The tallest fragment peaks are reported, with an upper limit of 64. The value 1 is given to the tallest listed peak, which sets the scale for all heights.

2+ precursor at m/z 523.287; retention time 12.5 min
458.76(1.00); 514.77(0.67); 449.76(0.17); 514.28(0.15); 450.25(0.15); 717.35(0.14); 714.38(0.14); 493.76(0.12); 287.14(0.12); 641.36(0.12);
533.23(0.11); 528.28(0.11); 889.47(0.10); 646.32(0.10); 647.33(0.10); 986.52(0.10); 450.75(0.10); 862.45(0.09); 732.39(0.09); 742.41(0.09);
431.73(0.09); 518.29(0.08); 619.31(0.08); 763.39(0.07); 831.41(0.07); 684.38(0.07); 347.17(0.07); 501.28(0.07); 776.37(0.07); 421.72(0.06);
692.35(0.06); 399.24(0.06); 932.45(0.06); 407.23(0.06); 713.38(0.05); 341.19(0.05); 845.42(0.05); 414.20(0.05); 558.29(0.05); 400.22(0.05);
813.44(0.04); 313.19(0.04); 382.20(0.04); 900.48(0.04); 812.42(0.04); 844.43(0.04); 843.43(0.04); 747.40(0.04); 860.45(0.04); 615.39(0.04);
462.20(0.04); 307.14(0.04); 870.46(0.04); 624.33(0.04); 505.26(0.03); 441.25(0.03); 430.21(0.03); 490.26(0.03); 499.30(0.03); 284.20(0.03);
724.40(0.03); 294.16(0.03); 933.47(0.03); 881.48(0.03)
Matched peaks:
518.29	y4+
647.33	y5+ +E
776.37	y6+ +E
889.47	y7+ +L
399.24	b3+ +RLE
528.28	b4+ +E
641.36	b5+ +L
742.41	b6+ +T
449.76	b7++ +R
287.14	y2-NH3+
501.28	y4-NH3+
382.20	b3-NH3+
624.33	b5-NH3+
724.40	b6-H2O+
881.48	b7-NH3+
441.25	b7-NH3++
514.28	p-H2O++
514.77	p-NH3++
Putative peptide: RLEELTRE
Probability: 99%
Formula: C43H76N14O16
Calculated monoisotopic mass: 1044.5564 Da
Bonds covered: 7 of 7
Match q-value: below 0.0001
Protein match: Transcriptional regulator, TetR family (MXAN_0090, Q1DG50)
Residues: 186-193
Measured neutral mass: 1044.559 Da
Order not fixed by the main ion series: none

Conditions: Taxonomy: Myxococcus xanthus DK 1622. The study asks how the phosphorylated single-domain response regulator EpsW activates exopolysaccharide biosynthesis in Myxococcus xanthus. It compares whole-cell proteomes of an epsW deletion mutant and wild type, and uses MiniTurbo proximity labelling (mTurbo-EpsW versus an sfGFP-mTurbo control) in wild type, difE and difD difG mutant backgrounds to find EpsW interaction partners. The digestion used trypsin. Peptides were fragmented with HCD and the spectra were recorded on Orbitrap Exploris 480.